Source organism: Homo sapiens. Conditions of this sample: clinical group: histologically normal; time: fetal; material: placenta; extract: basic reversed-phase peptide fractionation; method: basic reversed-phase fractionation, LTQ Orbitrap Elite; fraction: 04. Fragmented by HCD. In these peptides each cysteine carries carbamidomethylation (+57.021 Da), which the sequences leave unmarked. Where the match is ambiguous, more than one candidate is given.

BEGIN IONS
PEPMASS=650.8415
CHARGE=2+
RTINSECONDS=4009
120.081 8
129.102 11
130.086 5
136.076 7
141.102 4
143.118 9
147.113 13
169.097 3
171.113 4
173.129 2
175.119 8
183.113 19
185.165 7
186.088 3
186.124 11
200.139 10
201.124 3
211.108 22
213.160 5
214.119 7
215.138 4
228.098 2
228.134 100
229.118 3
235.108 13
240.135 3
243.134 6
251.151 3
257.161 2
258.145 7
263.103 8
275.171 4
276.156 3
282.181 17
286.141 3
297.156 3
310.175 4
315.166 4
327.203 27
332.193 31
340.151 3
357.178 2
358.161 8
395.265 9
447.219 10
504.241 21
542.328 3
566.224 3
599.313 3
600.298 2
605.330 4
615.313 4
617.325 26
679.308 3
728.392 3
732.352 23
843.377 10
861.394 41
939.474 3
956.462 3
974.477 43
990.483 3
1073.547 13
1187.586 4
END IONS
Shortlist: {"LNVLEDLGDGQK": "99%"}
Modified residues: none | Chemical formula: C55H93N15O21 | Calculated mass: 1299.6670 Da | Precursor error: +1.1 ppm | Cleavages seen: 11 of 11 | From protein: Plastin-3 (PLS3, P13797) | Location: 507-518 | Observed mass: 1299.668 Da
Annotation:
* 129.102 = y(1)-H2O
* 130.086 = y(1)-NH3
* 143.118 = int LG-CO
* 147.113 = y(1)
* 171.113 = int LG
* 185.165 = int VL-CO
* 186.088 = int GQ
* 186.124 = int NV-CO
* 200.139 = a(2)
* 201.124 = int DL-CO
* 211.108 = b(2)-NH3
* 213.160 = int VL
* 214.119 = int NV
* 215.138 = int LE-CO
* 228.134 = b(2)
* 229.118 = int DL
* 243.134 = int LE
* 257.161 = y(2)-H2O
* 258.145 = y(2)-NH3
* 275.171 = y(2)
* 286.141 = int DLG
* 310.175 = b(3)-NH3
* 315.166 = y(3)-NH3
* 327.203 = b(3)
* 332.193 = y(3)
* 340.151 = int LED-H2O
* 358.161 = int LED
* 447.219 = y(4)
* 504.241 = y(5)
* 599.313 = y(6)-H2O
* 600.298 = y(6)-NH3
* 617.325 = y(6)
* 732.352 = y(7)
* 843.377 = y(8)-H2O
* 861.394 = y(8)
* 956.462 = y(9)-H2O
* 974.477 = y(9)
* 1073.547 = y(10)
* 1187.586 = y(11)